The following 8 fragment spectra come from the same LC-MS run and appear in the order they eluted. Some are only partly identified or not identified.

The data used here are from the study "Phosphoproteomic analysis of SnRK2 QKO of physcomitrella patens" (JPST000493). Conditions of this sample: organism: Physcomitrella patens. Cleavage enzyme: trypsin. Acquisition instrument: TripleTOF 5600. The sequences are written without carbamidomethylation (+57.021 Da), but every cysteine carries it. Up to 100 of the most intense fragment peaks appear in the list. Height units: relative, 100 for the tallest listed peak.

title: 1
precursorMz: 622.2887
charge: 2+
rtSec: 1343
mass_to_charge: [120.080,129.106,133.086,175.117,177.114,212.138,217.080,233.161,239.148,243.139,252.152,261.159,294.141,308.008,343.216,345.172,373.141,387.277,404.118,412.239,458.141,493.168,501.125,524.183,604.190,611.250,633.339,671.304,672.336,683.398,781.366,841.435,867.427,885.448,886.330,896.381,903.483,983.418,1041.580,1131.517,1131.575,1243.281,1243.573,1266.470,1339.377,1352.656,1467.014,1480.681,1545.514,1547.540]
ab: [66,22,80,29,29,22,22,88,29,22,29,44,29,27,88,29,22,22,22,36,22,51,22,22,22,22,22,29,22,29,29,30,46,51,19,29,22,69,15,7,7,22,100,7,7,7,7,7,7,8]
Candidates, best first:
1) LFSDGLTS(ph)PAR: 60%
2) LFSDGLT(ph)SPAR: 20%
What each peak is, assuming the first: 120.080 is imm. F, 175.117 is y1, 233.161 is a2, 261.159 is b2, 611.250 is y5, 781.366 is y7, 885.448 is y9-H3PO4, 896.381 is y8, 983.418 is y9, 1243.573 is parent

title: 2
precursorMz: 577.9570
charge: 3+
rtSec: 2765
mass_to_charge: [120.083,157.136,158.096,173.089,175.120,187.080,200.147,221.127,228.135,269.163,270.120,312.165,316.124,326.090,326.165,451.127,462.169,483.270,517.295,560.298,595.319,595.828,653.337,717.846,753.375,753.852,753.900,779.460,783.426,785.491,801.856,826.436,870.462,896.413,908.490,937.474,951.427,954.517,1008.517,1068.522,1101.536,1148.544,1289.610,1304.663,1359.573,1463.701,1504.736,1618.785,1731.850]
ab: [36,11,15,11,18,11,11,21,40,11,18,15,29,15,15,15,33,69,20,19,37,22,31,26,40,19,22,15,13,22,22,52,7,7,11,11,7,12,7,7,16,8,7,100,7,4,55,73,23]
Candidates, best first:
1) INAEDAFQGFRPGPGR: 90%
What each peak is: 120.083 is imm. F, 158.096 is y1-NH3, 175.120 is y1, 228.135 is b2, 312.165 is y3-NH3, 483.270 is y5, 595.319 is y11(2+), 826.436 is y8-NH3, 1304.663 is y12, 1504.736 is y14, 1618.785 is y15

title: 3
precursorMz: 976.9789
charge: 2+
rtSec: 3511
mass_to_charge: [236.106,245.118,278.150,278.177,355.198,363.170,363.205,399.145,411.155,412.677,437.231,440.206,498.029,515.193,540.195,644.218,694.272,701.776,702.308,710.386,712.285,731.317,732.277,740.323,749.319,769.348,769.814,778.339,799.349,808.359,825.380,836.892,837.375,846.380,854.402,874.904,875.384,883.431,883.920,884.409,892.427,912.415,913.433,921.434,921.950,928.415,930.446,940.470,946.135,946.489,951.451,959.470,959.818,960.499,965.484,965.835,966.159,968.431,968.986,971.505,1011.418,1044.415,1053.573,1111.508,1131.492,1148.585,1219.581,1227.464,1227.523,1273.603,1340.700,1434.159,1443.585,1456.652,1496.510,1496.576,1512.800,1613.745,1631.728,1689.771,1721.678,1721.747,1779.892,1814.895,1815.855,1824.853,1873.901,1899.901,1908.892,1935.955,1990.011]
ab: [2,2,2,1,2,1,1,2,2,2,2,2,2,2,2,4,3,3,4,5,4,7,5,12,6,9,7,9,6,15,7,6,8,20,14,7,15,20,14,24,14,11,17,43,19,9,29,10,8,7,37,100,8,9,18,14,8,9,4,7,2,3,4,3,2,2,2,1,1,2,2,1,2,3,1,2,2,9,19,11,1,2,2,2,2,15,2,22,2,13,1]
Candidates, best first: none found

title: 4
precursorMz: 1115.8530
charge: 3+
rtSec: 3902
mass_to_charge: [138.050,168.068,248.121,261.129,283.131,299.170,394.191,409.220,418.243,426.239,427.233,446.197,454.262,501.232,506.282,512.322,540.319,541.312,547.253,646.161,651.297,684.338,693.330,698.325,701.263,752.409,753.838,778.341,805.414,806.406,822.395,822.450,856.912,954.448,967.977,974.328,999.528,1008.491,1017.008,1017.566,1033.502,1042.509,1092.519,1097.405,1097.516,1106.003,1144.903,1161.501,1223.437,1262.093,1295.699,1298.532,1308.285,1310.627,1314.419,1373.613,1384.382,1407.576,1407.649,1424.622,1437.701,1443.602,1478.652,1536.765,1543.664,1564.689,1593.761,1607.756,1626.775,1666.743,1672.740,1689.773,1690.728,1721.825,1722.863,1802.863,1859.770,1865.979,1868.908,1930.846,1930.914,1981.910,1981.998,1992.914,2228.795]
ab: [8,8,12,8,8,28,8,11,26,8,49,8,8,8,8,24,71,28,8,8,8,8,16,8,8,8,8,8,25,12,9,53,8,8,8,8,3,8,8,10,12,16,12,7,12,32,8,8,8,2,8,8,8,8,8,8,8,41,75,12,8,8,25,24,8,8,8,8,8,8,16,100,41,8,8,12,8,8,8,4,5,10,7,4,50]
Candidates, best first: unassigned

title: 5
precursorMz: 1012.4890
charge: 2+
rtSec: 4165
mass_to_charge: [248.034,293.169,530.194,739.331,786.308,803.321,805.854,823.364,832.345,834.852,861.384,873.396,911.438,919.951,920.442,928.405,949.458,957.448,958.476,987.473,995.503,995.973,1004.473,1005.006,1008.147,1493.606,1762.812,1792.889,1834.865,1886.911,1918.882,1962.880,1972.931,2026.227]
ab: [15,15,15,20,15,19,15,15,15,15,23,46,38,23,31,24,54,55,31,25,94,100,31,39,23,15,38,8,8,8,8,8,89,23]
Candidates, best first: no peptide assigned

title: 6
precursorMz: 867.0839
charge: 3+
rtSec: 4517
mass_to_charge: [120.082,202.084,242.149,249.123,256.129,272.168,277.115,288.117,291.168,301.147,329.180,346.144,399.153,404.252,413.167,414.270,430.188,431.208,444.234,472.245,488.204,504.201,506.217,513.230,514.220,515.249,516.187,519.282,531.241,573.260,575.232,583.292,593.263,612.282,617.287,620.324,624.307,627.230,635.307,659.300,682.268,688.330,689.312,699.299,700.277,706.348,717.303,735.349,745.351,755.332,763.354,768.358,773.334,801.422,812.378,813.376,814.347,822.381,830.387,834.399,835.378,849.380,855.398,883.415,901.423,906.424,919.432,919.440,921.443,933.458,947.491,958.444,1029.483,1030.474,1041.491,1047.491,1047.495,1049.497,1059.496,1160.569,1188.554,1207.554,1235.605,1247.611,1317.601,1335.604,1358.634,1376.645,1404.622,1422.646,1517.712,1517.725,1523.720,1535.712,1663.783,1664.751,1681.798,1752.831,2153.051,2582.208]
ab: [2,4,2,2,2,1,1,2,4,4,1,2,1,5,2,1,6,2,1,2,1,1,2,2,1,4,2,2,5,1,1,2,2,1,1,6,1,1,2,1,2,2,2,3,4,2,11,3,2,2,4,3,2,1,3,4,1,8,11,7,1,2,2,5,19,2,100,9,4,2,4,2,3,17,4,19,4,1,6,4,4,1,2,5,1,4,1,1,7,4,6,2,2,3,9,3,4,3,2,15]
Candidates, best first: not identified

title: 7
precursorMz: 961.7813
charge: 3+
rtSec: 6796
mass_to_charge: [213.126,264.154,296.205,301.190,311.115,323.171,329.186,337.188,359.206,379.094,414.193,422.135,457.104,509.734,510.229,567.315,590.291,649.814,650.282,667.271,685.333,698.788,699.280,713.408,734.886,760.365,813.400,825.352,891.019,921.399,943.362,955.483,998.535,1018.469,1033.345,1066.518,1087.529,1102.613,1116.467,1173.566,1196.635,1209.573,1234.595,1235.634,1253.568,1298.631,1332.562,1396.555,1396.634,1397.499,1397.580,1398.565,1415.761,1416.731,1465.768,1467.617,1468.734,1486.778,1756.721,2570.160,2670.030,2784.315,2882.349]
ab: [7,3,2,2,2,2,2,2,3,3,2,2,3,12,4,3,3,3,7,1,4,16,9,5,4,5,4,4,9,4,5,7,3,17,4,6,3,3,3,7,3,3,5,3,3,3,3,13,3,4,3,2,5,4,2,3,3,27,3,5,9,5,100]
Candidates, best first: unknown

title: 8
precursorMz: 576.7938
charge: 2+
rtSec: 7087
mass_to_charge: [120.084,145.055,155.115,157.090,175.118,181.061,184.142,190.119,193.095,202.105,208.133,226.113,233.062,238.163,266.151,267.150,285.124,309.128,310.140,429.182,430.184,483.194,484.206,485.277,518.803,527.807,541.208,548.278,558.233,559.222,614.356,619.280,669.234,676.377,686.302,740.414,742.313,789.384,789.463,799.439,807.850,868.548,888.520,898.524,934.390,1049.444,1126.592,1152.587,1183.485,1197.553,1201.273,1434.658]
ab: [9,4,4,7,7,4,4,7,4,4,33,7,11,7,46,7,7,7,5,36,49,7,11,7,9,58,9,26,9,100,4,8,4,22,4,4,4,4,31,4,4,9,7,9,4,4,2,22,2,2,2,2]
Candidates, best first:
1) S(ph)PVIKPFER: 85%
What each peak is: 120.084 is imm. F, 175.118 is y1, 266.151 is b3-H3PO4, 527.807 is parent-H3PO4(2+), 548.278 is y4, 676.377 is y5, 789.463 is y6, 888.520 is y7